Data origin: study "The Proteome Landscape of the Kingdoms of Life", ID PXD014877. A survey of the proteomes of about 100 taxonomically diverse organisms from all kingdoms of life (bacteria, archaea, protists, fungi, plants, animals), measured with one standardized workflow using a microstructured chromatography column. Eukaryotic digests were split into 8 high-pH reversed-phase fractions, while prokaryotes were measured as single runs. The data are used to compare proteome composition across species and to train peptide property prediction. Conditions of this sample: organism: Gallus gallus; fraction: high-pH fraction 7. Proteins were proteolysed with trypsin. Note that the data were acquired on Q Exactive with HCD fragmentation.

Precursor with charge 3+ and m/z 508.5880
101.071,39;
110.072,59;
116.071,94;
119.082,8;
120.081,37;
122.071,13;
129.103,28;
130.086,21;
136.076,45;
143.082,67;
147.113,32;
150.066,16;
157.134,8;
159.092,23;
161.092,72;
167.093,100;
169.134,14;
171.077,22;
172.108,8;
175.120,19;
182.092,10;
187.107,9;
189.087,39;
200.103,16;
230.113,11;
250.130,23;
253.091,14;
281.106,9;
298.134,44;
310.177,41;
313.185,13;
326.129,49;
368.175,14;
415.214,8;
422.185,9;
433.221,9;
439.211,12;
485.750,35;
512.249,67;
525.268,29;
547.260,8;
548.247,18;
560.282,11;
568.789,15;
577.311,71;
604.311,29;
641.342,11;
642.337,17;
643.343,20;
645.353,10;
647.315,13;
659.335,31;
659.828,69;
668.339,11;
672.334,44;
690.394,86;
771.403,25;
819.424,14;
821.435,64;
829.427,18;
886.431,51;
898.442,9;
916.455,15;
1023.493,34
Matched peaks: [(147.113, "y1 +K"), (310.177, "y2 +Y"), (525.268, "y4 +SQ"), (672.334, "y5 +F"), (771.403, "y6 +V"), (886.431, "y7 +D"), (1023.493, "y8 +H"), (512.249, "y8^2"), (568.789, "y9^2 +I"), (604.311, "y10^2 +A"), (668.339, "y11^2 +Q"), (189.087, "b2 +ST"), (129.103, "y1-H2O"), (130.086, "y1-NH3"), (560.282, "y9-NH3^2"), (659.335, "y11-H2O^2"), (659.828, "y11-NH3^2"), (171.077, "b2-H2O"), (368.175, "b7-H2O^2"), (161.092, "a2"), (172.108, "int. QA-CO"), (200.103, "int. QA"), (230.113, "int. TQ"), (313.185, "int. QAI"), (101.071, "Imm-Q"), (110.072, "Imm-H"), (120.081, "Imm-F"), (136.076, "Imm-Y")]
Proposed peptides:
* STQAIHDVFSQYK, probability 0.99
Mass error: +0.4 ppm
Share of listed intensity explained: 49%
Cleavages seen: 10 of 12
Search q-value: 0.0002
Order not shown by the fragments: S1-T2, S10-Q11